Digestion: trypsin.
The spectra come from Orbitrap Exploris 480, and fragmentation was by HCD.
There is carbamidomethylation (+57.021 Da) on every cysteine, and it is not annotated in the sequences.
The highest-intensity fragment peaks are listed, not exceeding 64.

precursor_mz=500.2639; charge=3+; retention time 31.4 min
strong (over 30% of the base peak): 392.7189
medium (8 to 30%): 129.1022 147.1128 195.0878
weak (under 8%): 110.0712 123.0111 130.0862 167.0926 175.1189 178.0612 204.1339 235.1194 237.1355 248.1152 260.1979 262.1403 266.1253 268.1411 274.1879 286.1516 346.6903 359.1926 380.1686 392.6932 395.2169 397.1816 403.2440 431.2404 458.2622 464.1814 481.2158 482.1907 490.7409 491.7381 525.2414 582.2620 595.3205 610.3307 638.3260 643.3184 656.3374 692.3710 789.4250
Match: GHANTTKPPHVPDK
Match probability: 99%
Intensity explained: 37% | Bonds covered: 12 of 13 | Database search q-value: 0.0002 | Measured neutral mass: 1497.770 Da | Specificity: one end was not made by the enzyme | Residues whose order the peaks leave open: G1-H2
Fragment annotation: y1-H2O = 129.1022; y1 = 147.1128; b2 = 195.0878; immonium H = 110.0712; y1-NH3 = 130.0862; y3 = 359.1926; y7 = 789.4250; PPHV internal = 431.2404; a2 = 167.0926; y7²⁺ = 395.2169; b3 = 266.1253; y6 = 692.3710; y6²⁺ = 346.6903; y2 = 262.1403; y4 = 458.2622; PPHVPD internal = 643.3184; b6 = 582.2620; b4 = 380.1686; y5 = 595.3205; b3-H2O = 248.1152; b5 = 481.2158